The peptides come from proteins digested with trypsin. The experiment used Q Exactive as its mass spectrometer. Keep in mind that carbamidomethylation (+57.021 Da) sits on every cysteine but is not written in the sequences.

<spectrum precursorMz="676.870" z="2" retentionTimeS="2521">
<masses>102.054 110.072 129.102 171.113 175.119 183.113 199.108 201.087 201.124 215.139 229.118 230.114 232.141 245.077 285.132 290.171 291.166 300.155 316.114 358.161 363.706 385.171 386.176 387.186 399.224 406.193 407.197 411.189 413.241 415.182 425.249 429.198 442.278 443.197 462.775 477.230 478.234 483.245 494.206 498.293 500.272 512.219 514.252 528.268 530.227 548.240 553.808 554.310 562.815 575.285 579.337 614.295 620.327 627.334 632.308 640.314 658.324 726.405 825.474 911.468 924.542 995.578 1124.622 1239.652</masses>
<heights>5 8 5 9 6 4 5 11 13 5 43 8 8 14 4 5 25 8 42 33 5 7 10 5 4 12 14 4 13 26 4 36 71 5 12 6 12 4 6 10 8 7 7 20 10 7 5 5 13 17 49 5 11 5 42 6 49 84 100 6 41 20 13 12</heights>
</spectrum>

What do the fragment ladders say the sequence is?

The uncharged mass of the precursor at m/z 676.870 (2+) is 1351.725 Da.

y ions: C-terminus first, starting mass water plus a proton (19.018):
y1 175.119: +156.101 = R
y2 232.141: +57.022 = G
y4 442.278: +210.137 = a gap that could be L/I + P
y5 579.337: +137.059 = H
y6 726.405: +147.068 = F
y7 825.474: +99.069 = V
y8 924.542: +99.068 = V
y9 995.578: +71.036 = A
y10 1124.622: +129.044 = E
y11 1239.652: +115.030 = D
Taking the last y ion from MH+ leaves 113.08 = L/I

Here is the b series, read from the N-terminus and starting from a proton (1.007):
b2 229.118: +228.111 = a gap that could be D + L/I, or E + V, or M + P
b3 358.161: +129.043 = E
b4 429.198: +71.037 = A
b5 528.268: +99.070 = V
b6 627.334: +99.066 = V
b8 911.468: +284.134 = a gap that could be F + H

What the steps support is LDEAVVFH<210.137>GR; they leave the rest open. L = Leu or Ile.

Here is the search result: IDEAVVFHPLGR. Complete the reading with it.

The gap of 210.137 is PL, calculated 210.137.
Peptide mass: 1351.725 Da (calculated).

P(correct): 99%
Interpreted peaks:
175.12	y1
232.14	y2
442.28	y4
579.34	y5
726.41	y6
363.71	y6++
825.47	y7
413.24	y7++
924.54	y8
462.78	y8++
995.58	y9
498.29	y9++
1124.62	y10
562.82	y10++
1239.65	y11
620.33	y11++
229.12	b2
358.16	b3
429.20	b4
528.27	b5
627.33	b6
911.47	b8
425.25	y4-NH3
553.81	y10-H2O++
411.19	b4-H2O
201.12	a2
500.27	a5
171.11	AV internal
201.09	EA internal
245.08	DE internal
285.13	FH internal
300.16	EAV internal
316.11	DEA internal
399.22	EAVV internal
415.18	DEAV internal
102.05	imm E
110.07	imm H
554.31	y10-H2O++ iso1